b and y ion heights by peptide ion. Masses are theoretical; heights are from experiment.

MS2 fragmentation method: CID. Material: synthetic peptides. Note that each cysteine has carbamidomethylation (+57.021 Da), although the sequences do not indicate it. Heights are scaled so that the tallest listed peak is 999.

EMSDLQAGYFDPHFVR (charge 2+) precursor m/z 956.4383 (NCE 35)
1737.76 30 [b15], 1651.79 5 [y14], 1638.69 27 [b14], 1564.75 5 [y13],
1491.62 29 [b13], 1449.73 22 [y12], 1354.56 1 [b12], 1336.64 96 [y11],
1257.51 247 [b11], 1208.58 297 [y10], 1142.48 50 [b10], 1137.55 351 [y9],
1080.53 94 [y8], 995.41 66 [b9], 917.46 209 [y7], 891.92 18 [y15 2+],
869.38 2 [b15 2+], 832.35 28 [b8], 826.40 128 [y14 2+], 782.88 29 [y13 2+],
775.33 70 [b7], 770.39 134 [y6], 746.31 2 [b13 2+], 725.37 82 [y12 2+],
704.29 43 [b6], 655.37 999 [y5], 604.80 8 [y10 2+], 576.23 24 [b5],
569.28 5 [y9 2+], 558.31 72 [y4], 463.15 11 [b4], 421.26 44 [y3],
348.12 1 [b3], 274.19 7 [y2]

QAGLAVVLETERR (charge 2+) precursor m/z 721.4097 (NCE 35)
1313.75 12 [y12], 1267.70 502 [b12], 1242.72 22 [y11], 1185.69 26 [y10],
1111.60 260 [b11], 1072.61 221 [y9], 1001.57 160 [y8], 982.56 50 [b10],
902.51 515 [y7], 881.51 315 [b9], 803.44 210 [y6], 752.47 110 [b8],
690.35 495 [y5], 657.38 503 [y12 2+], 639.38 102 [b7], 634.35 133 [b12 2+],
621.86 607 [y11 2+], 593.35 184 [y10 2+], 561.31 530 [y4], 540.31 184 [b6],
536.81 51 [y9 2+], 501.29 183 [y8 2+], 451.76 61 [y7 2+], 441.25 99 [b5],
402.22 34 [y6 2+], 370.21 86 [b4], 331.22 999 [y2], 257.12 131 [b3]

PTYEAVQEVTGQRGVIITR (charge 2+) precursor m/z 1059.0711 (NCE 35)
1943.02 236 [b18], 1919.03 8 [y17], 1841.98 99 [b17], 1755.97 12 [y16],
1728.89 157 [b16], 1626.93 20 [y15], 1615.81 161 [b15], 1555.89 22 [y14],
1516.74 104 [b14], 1459.72 305 [b13], 1456.82 84 [y13], 1328.76 58 [y12],
1303.62 35 [b12], 1199.72 386 [y11], 1175.56 17 [b11], 1118.54 75 [b10],
1100.65 178 [y10], 1017.49 182 [b9], 1010.54 330 [y18 2+], 999.61 204 [y9],
960.02 363 [y17 2+], 942.58 143 [y8], 921.49 89 [b17 2+], 918.42 232 [b8],
878.49 77 [y16 2+], 864.95 56 [b16 2+], 814.53 796 [y7], 813.97 999 [y15 2+],
808.41 94 [b15 2+], 789.38 165 [b7], 778.45 66 [y14 2+], 758.87 92 [b14 2+],
730.36 43 [b13 2+], 728.92 73 [y13 2+], 664.89 35 [y12 2+], 661.32 234 [b6],
658.42 589 [y6], 601.40 111 [y5], 600.36 200 [y11 2+], 562.25 418 [b5],
502.33 182 [y4], 500.31 56 [y9 2+], 491.21 220 [b4], 389.25 108 [y3],
362.17 48 [b3]

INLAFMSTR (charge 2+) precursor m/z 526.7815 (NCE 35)
939.47 87 [y8], 878.44 12 [b8], 825.43 751 [y7], 777.40 24 [b7],
712.34 835 [y6], 690.36 112 [b6], 641.31 999 [y5], 559.32 125 [b5],
494.24 412 [y4], 470.24 45 [y8 2+], 413.22 101 [y7 2+], 412.26 287 [b4],
363.20 216 [y3], 356.68 6 [y6 2+], 341.22 336 [b3], 321.16 2 [y5 2+],
276.17 53 [y2], 228.13 447 [b2], 175.12 12 [y1]

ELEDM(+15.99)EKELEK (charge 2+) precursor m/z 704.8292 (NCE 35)
1279.61 41 [y10], 1262.55 527 [b10], 1166.52 446 [y9], 1133.50 410 [b9],
1037.48 470 [y8], 1020.42 449 [b8], 922.46 565 [y7], 891.38 240 [b7],
775.42 277 [y6], 763.28 215 [b6], 646.38 610 [y5], 640.31 897 [y10 2+],
634.24 85 [b5], 631.78 156 [b10 2+], 583.77 999 [y9 2+], 519.24 592 [y8 2+],
518.28 376 [y4], 510.71 58 [b8 2+], 487.20 253 [b4], 461.73 569 [y7 2+],
446.19 50 [b7 2+], 389.24 349 [y3], 388.21 16 [y6 2+], 372.18 107 [b3],
276.16 153 [y2], 243.13 146 [b2]

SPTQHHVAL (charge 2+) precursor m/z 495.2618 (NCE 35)
902.48 1 [y8], 858.42 9 [b8], 805.43 37 [y7], 787.38 127 [b7],
704.38 31 [y6], 688.32 108 [b6], 576.33 58 [y5], 551.26 27 [b5],
451.75 91 [y8 2+], 439.27 123 [y4], 429.71 999 [b8 2+], 414.20 24 [b4],
403.22 153 [y7 2+], 394.20 518 [b7 2+], 344.66 54 [b6 2+], 302.21 29 [y3],
288.67 3 [y5 2+], 286.14 9 [b3], 276.13 6 [b5 2+], 220.14 1 [y4 2+],
203.14 80 [y2], 185.09 25 [b2]

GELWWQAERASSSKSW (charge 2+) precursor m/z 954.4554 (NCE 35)
1721.84 6 [y14], 1703.81 3 [b15], 1616.78 138 [b14], 1608.76 47 [y13],
1488.69 473 [b13], 1422.68 424 [y12], 1401.65 436 [b12], 1314.62 603 [b11],
1236.60 477 [y11], 1227.59 447 [b10], 1156.55 388 [b9], 1108.54 633 [y10],
1037.50 282 [y9], 1000.45 102 [b8], 908.46 423 [y8], 871.41 80 [b7],
861.42 999 [y14 2+], 852.41 930 [b15 2+], 808.89 177 [b14 2+], 804.88 203 [y13 2+],
800.37 162 [b6], 752.36 135 [y7], 744.85 38 [b13 2+], 711.84 128 [y12 2+],
701.33 29 [b12 2+], 681.32 156 [y6], 672.31 160 [b5], 657.81 26 [b11 2+],
618.80 72 [y11 2+], 614.30 50 [b10 2+], 594.29 145 [y5], 578.78 16 [b9 2+],
554.77 3 [y10 2+], 519.25 1 [y9 2+], 507.26 126 [y4], 486.23 229 [b4],
420.22 106 [y3], 300.16 89 [b3], 292.13 49 [y2]

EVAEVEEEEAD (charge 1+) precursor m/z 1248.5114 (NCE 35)
1119.47 4 [y10], 1115.47 999 [b10], 1044.44 693 [b9], 1020.40 57 [y9],
949.36 23 [y8], 915.39 363 [b8], 820.32 21 [y7], 786.35 156 [b7],
721.25 42 [y6], 657.31 67 [b6], 592.21 12 [y5], 528.27 25 [b5],
463.17 8 [y4], 429.20 15 [b4]

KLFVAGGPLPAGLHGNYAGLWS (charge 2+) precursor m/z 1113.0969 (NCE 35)
1984.01 8 [y20], 1934.06 3 [b20], 1836.94 43 [y19], 1820.98 10 [b19],
1763.96 18 [b18], 1737.87 120 [y18], 1692.92 73 [b17], 1666.83 178 [y17],
1609.81 91 [y16], 1552.79 103 [y15], 1529.86 67 [b16], 1455.74 14 [y14],
1415.82 40 [b15], 1358.79 212 [b14], 1342.65 385 [y13], 1245.60 23 [y12],
1221.74 124 [b13], 1174.56 92 [y11], 1117.54 8 [y10], 1060.58 889 [b21 2+],
1051.63 314 [b11], 1049.05 77 [y21 2+], 1004.46 137 [y9], 992.51 40 [y20 2+],
980.59 63 [b10], 967.54 999 [b20 2+], 918.97 25 [y19 2+], 910.99 134 [b19 2+],
883.54 377 [b9], 882.48 239 [b18 2+], 869.44 12 [y18 2+], 867.40 31 [y8],
846.96 120 [b17 2+], 833.92 21 [y17 2+], 810.38 42 [y7], 805.41 24 [y16 2+],
776.90 10 [y15 2+], 770.46 27 [b8], 765.43 42 [b16 2+], 728.37 7 [y14 2+],
708.41 24 [b15 2+], 696.34 18 [y6], 673.40 62 [b7], 671.83 6 [y13 2+],
623.30 17 [y12 2+], 616.38 48 [b6], 611.37 13 [b13 2+], 559.36 115 [b5],
554.83 9 [b12 2+], 533.27 24 [y5], 526.32 12 [b11 2+], 488.32 36 [b4],
462.23 7 [y4], 405.21 8 [y3], 389.25 7 [b3]